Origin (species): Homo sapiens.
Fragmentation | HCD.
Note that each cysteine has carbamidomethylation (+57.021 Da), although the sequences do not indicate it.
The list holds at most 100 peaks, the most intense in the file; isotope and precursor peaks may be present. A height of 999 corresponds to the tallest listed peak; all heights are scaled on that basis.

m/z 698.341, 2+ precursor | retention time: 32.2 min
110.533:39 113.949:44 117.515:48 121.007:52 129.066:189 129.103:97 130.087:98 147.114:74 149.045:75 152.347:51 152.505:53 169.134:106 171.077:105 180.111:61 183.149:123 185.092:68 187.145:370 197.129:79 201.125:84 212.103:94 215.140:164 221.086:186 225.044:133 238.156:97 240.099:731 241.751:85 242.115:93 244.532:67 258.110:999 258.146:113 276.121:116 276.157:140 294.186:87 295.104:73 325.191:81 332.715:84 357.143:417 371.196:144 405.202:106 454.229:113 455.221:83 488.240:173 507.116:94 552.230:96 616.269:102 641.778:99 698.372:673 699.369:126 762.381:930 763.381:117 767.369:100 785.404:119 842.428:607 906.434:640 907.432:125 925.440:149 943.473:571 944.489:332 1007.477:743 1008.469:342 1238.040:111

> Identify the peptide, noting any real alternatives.
1. SSTLTGSPIM[Oxidation]EEK | 0.99

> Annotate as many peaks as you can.
258.110 b3-H2O+, 762.381 y6+, 1007.477 y9+, 698.372 y6-CH4SO+, 906.434 y8+, 842.428 y8-CH4SO+, 943.473 y9-CH4SO+, 488.240 y4-CH4SO+, 371.196 b4-H2O+, 276.157 y2+, 907.432 y8+ isotope, 785.404 y7-CH4SO+, 763.381 y6+ isotope, 276.121 b3+, 258.146 y2-H2O+, 405.202 y3+, 616.269 int(PIM[Oxidation]EE), 130.087 y1-NH3+, 129.103 y1-H2O+, 552.230 y4+, 242.115 int(GSP), 147.114 y1+

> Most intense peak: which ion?
That peak, m/z 258.110, is b3-H2O+: the first 3 residues (SST), charge 1+ after loss of water.